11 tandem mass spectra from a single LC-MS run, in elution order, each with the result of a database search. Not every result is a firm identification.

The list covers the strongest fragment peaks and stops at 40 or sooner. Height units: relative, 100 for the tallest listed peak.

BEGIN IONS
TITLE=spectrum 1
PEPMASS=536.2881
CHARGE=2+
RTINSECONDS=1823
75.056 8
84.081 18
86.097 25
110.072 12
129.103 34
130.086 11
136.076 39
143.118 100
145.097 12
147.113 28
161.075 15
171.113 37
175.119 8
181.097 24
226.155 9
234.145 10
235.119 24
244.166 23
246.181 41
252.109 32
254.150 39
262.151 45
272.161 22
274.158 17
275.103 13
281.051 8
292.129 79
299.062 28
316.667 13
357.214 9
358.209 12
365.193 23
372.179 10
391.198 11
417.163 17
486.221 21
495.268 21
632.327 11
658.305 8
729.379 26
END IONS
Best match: GITAPHHNPK, almost certain, 99%
Modified residues: none | Bond coverage: 8 of 9 | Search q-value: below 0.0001 | Observed mass: 1070.562 Da
Marked peaks: 147.11 = y1, 244.17 = y2, 358.21 = y3, 495.27 = y4, 632.33 = y5, 316.67 = y5^2, 729.38 = y6, 365.19 = y6^2, 171.11 = b2, 272.16 = b3, 129.10 = y1-H2O, 130.09 = y1-NH3, 226.16 = y2-H2O, 254.15 = b3-H2O, 143.12 = a2, 235.12 = int PH, 252.11 = int HN, 372.18 = int PHH, 486.22 = int PHHN, 84.08 = immonium K-NH3, 86.10 = immonium L/I, 110.07 = immonium H

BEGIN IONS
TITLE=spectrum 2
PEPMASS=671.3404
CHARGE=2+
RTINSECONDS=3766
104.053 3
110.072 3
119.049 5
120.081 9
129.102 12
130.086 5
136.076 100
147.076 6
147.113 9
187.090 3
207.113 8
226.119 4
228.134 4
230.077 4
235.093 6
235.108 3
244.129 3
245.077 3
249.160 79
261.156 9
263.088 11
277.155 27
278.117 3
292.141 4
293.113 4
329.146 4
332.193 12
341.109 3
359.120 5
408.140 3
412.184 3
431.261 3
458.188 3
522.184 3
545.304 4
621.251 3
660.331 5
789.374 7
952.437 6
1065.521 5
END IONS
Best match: YILYEDNVANK, almost certain, 99%
Modified residues: none | Bond coverage: 9 of 10 | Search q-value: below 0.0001 | Observed mass: 1340.666 Da
Marked peaks: 147.11 = y1, 261.16 = y2, 332.19 = y3, 431.26 = y4, 545.30 = y5, 660.33 = y6, 789.37 = y7, 952.44 = y8, 1065.52 = y9, 277.16 = b2, 129.10 = y1-H2O, 130.09 = y1-NH3, 244.13 = y2-NH3, 249.16 = a2, 230.08 = int DN, 245.08 = int ED, 293.11 = int YE, 329.15 = int DNV, 341.11 = int EDN-H2O, 359.12 = int EDN, 408.14 = int YED, 458.19 = int EDNV, 522.18 = int YEDN, 136.08 = immonium Y

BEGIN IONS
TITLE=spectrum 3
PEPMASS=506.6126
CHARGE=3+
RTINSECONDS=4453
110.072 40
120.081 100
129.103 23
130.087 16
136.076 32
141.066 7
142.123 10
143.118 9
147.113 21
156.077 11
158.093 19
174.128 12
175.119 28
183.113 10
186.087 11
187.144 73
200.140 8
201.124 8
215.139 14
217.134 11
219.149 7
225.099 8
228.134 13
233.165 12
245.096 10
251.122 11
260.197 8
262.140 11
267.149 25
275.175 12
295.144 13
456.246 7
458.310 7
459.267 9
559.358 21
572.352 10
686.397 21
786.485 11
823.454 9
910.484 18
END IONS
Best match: TIFFVSHNLGQVR, almost certain, 99%
Modified residues: none | Bond coverage: 7 of 12 | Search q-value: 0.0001 | Observed mass: 1516.816 Da
Marked peaks: 175.12 = y1, 459.27 = y4, 572.35 = y5, 686.40 = y6, 823.45 = y7, 910.48 = y8, 215.14 = b2, 158.09 = y1-NH3, 187.14 = a2, 186.09 = int GQ, 200.14 = int NL-CO, 225.10 = int SH, 228.13 = int NL, 267.15 = int FF-CO, 295.14 = int FF, 110.07 = immonium H, 120.08 = immonium F

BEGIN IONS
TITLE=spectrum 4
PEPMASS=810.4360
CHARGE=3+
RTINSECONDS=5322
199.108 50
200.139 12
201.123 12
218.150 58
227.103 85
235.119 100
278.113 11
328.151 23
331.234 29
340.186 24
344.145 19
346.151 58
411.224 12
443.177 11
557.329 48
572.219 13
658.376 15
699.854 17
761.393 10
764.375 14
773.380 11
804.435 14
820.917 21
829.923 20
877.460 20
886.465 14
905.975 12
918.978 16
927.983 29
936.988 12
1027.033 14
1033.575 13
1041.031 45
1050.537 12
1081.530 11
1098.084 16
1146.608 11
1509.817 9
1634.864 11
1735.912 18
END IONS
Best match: HPETDEIIIRPDELITPEIAK, highly likely, 90%
Modified residues: none | Bond coverage: 8 of 20 | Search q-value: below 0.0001 | Observed mass: 2428.286 Da
Marked peaks: 218.15 = y2, 331.23 = y3, 557.33 = y5, 658.38 = y6, 1033.58 = y18^2, 1098.08 = y19^2, 235.12 = b2, 773.38 = b13^2, 829.92 = b14^2, 886.47 = b15^2, 936.99 = b16^2, 200.14 = y2-H2O, 201.12 = y2-NH3, 346.15 = b3-H2O, 699.85 = b12-H2O^2, 764.38 = b13-H2O^2, 820.92 = b14-H2O^2, 877.46 = b15-H2O^2, 927.98 = b16-H2O^2, 1041.03 = b18-H2O^2, 804.44 = parent-H2O^3, 199.11 = int TP, 227.10 = int PE, 328.15 = int PET, 340.19 = int PEI, 411.22 = int PEIA, 443.18 = int PETD, 572.22 = int PETDE

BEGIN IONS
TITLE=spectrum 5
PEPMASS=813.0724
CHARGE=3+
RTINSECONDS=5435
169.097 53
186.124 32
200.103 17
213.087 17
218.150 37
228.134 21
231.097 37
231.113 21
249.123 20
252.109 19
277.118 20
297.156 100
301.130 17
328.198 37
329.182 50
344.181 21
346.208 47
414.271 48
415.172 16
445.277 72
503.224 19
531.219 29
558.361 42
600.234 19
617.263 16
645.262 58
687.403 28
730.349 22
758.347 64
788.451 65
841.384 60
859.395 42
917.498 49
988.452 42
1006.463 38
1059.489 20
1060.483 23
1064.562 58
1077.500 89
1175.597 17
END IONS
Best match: TEYHNLTFAPAQFETEIVQAK, almost certain, 99%
Modified residues: none | Bond coverage: 15 of 20 | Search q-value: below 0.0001 | Observed mass: 2436.195 Da
Marked peaks: 218.15 = y2, 346.21 = y3, 445.28 = y4, 558.36 = y5, 687.40 = y6, 788.45 = y7, 917.50 = y8, 1064.56 = y9, 231.10 = b2, 531.22 = b4, 645.26 = b5, 758.35 = b6, 859.40 = b7, 1006.46 = b8, 1077.50 = b9, 328.20 = y3-H2O, 329.18 = y3-NH3, 1175.60 = y10-NH3, 213.09 = b2-H2O, 841.38 = b7-H2O, 988.45 = b8-H2O, 1059.49 = b9-H2O, 1060.48 = b9-NH3, 503.22 = a4, 730.35 = a6, 169.10 = int AP, 200.10 = int AQ, 228.13 = int NL, 231.11 = int TF-H2O, 249.12 = int TF, 252.11 = int HN, 277.12 = int FE, 297.16 = int PAQ, 301.13 = int YH, 344.18 = int TEI, 415.17 = int YHN

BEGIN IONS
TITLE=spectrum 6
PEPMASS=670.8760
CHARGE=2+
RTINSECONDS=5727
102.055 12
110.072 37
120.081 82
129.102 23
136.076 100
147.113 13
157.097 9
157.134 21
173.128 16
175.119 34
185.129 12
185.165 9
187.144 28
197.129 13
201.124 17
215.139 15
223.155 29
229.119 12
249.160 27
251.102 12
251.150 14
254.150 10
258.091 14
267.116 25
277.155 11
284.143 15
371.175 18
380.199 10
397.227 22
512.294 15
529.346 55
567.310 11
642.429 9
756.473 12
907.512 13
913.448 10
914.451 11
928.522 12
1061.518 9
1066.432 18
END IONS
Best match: ALFTEIVYGTVK, highly likely, 90%
Modified residues: none | Bond coverage: 3 of 11 | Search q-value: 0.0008 | Observed mass: 1339.737 Da
Marked peaks: 147.11 = y1, 567.31 = y5, 185.13 = b2, 129.10 = y1-H2O, 157.13 = a2, 102.06 = immonium E, 120.08 = immonium F, 136.08 = immonium Y

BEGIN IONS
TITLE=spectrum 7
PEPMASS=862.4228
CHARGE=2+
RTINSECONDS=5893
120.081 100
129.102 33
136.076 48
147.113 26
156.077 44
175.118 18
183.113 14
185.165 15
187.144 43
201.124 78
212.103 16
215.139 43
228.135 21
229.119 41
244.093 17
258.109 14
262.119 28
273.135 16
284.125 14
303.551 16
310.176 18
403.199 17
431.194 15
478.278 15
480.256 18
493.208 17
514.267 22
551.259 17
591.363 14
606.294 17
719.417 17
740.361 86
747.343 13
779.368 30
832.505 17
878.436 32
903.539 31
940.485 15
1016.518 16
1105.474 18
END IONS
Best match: TLMAVDSAVMVIDC[+57.0215]AK, highly likely, 90%
Modified residues: carbamidomethylation on C14 | Bond coverage: 4 of 15 | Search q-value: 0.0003 | Observed mass: 1722.831 Da
Marked peaks: 147.11 = y1, 493.21 = y4, 606.29 = y5, 215.14 = b2, 129.10 = y1-H2O, 201.12 = y2-NH3, 187.14 = a2

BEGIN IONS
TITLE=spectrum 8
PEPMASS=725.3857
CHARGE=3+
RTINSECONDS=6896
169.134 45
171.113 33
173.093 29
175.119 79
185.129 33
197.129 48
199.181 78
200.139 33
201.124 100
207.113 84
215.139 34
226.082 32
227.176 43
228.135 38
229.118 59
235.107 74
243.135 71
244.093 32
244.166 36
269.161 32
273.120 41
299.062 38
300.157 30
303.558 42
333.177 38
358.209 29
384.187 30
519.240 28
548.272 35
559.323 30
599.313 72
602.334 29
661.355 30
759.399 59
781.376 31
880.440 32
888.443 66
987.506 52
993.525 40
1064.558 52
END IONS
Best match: AYIEAIINEAVVEAENQGIK, highly likely, 90%
Modified residues: none | Bond coverage: 7 of 19 | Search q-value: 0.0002 | Observed mass: 2173.135 Da
Marked peaks: 559.32 = y5, 759.40 = y7, 888.44 = y8, 987.51 = y9, 235.11 = b2, 548.27 = b5, 661.36 = b6, 207.11 = a2, 300.16 = int EAV

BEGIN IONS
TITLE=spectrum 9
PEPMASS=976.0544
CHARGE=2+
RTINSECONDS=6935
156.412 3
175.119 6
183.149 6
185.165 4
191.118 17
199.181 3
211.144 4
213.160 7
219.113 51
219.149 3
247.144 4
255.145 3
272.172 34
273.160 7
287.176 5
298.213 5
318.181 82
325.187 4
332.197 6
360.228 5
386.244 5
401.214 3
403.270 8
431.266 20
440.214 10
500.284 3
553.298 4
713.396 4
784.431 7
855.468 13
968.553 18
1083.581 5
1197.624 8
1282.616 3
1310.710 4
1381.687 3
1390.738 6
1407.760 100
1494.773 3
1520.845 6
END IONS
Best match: AFVLIPLNDIAANVVEPR, almost certain, 99%
Modified residues: none | Bond coverage: 15 of 17 | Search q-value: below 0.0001 | Observed mass: 1950.094 Da
Marked peaks: 175.12 = y1, 272.17 = y2, 401.21 = y3, 500.28 = y4, 713.40 = y6, 784.43 = y7, 855.47 = y8, 968.55 = y9, 1083.58 = y10, 1197.62 = y11, 1310.71 = y12, 1407.76 = y13, 1520.85 = y14, 219.11 = b2, 318.18 = b3, 431.27 = b4, 255.15 = y2-NH3, 1390.74 = y13-NH3, 191.12 = a2, 403.27 = a4, 183.15 = int IP-CO, 185.17 = int VL-CO, 211.14 = int IP, 213.16 = int VL, 219.15 = int FV-CO, 247.14 = int FV, 325.19 = int PLN, 360.23 = int FVL, 440.21 = int PLND, 553.30 = int PLNDI

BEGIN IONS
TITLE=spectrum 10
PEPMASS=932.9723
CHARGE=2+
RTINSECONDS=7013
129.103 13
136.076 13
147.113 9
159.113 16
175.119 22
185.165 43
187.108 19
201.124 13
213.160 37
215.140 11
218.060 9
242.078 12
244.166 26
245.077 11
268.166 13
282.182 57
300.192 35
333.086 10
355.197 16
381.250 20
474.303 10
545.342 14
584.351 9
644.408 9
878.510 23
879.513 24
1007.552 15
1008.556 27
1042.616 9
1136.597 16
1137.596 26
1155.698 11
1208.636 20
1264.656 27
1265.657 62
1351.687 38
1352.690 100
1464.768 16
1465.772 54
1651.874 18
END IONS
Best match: GC[+57.0215]DETFIQTLLTLEPK, highly likely, 90%
Modified residues: carbamidomethylation on C2 | Bond coverage: 6 of 15 | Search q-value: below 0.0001 | Observed mass: 1863.930 Da
Marked peaks: 147.11 = y1, 244.17 = y2, 1042.62 = y9, 1155.70 = y10, 218.06 = b2, 333.09 = b3, 129.10 = y1-H2O, 355.20 = y3-H2O

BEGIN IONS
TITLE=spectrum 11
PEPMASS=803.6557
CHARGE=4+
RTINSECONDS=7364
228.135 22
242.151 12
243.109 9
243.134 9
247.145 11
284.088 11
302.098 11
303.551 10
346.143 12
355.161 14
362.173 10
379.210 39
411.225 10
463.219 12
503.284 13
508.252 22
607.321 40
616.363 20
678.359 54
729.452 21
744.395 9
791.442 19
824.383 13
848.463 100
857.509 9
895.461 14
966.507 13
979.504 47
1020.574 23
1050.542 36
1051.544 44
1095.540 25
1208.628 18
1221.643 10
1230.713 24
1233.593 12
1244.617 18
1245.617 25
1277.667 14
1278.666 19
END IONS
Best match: C[+57.0215]PDVVQALNLMSVINPNITHSMIDGAVFR, about even, 45%
Observed mass: 3210.594 Da
Marked peaks: 1233.59 = y11, 1051.54 = y19^2, 1221.64 = y22^2

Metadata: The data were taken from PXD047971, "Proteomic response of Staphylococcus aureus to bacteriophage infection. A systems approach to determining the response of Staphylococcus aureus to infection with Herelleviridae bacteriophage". Source organism: Staphylococcus aureus. Sample conditions: strain: SA191REV (sequence type 239); material: cells; medium: LB. Protease: trypsin. Spectrometer: Q Exactive HF.